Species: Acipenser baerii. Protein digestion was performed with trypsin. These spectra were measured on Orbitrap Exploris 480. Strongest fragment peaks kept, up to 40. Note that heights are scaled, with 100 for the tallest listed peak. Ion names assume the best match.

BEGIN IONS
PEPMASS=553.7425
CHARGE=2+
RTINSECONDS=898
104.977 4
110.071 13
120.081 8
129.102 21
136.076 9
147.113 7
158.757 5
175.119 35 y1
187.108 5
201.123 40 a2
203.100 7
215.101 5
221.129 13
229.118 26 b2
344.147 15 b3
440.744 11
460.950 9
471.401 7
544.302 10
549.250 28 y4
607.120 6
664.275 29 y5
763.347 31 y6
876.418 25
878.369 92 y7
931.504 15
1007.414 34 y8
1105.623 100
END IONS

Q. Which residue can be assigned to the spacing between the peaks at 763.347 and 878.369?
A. The residue matching the gap of 115.022 is aspartate (D), residue mass 115.027.

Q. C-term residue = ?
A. Arginine, R.

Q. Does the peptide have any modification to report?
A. No, none to report.

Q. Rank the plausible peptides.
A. VEDVDQMDR [99%]

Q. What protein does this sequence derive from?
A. Alpha-1,4 glucan phosphorylase (PYGM, A0AAD8CRJ0, Acipenser oxyrinchus), residues 716 to 724.